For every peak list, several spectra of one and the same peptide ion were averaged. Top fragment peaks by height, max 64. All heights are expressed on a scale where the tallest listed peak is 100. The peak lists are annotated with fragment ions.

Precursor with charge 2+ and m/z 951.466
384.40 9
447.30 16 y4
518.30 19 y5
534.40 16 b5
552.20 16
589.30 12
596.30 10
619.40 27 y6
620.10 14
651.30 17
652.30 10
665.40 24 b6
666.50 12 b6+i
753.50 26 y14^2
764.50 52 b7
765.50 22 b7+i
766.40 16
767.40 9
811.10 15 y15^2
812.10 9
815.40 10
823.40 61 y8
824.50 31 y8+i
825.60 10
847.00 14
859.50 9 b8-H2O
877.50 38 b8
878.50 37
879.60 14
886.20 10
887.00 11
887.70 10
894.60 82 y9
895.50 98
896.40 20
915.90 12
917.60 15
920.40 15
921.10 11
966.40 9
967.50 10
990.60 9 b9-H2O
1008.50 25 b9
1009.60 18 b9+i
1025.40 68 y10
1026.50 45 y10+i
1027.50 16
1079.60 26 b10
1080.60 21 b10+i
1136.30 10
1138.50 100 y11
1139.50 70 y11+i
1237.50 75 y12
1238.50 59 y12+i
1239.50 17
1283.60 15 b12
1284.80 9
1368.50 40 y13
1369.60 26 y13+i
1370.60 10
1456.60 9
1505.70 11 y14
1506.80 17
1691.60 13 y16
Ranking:
1) IPADHMVLMAGFTAGNEK (confident, 99%)
Modifications: none
Calculated mass: 1900.9175 Da
Matched intensity: 68%
Organism: Escherichia coli
Order not shown by the fragments: I1-P2, G11-F12, G15-K18

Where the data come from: The biological source of the sample is Escherichia coli. Fragmented by CID. MS2 resolution: low (0.5 m/z tolerance).